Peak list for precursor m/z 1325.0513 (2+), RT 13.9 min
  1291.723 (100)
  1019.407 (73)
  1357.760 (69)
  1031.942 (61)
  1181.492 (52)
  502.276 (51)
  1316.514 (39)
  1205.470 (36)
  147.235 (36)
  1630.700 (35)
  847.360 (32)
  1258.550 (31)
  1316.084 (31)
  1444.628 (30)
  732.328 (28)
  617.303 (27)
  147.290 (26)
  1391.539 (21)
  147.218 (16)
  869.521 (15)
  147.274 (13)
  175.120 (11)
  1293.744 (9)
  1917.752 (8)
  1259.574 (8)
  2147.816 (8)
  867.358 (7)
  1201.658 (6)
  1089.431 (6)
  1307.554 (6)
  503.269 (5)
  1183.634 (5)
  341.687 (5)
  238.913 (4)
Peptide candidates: {"SAEPSDTVERADADADGDDDDAQQR": "99%"}
Modified residues: none
Calculated mass: 2648.0706 Da
Share of listed intensity explained: 61%
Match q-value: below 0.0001
Protein: Translation initiation factor IF-2 (infB, Q72ER1)
Taxon: Nitratidesulfovibrio vulgaris
Precursor neutral mass: 2648.088 Da
Interpreted peaks:
- 175.120: y1
- 502.276: y4
- 617.303: y5
- 732.328: y6
- 847.360: y7
- 1019.407: y9
- 1205.470: y11
- 1391.539: y13
- 867.358: y16^2+
- 1031.942: y19^2+
- 1089.431: y20^2+
- 1181.492: y22^2+
- 1258.550: b12
- 1444.628: b14
- 1630.700: b16
- 1917.752: b19
- 2147.816: b21
- 1316.514: precursor-NH3^2+

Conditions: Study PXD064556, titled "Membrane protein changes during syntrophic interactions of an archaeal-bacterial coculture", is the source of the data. Species in the dataset: Nitratidesulfovibrio vulgaris str. Hildenborough and Methanococcus maripaludis S2. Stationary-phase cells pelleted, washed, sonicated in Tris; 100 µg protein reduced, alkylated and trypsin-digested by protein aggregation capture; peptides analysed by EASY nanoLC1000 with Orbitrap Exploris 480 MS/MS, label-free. Sample conditions: material: whole cells; medium: CCMA medium, anaerobic, 37 °C; time: stationary phase. enzyme=trypsin. Mass spectrometer Orbitrap Exploris 480, fragmentation HCD.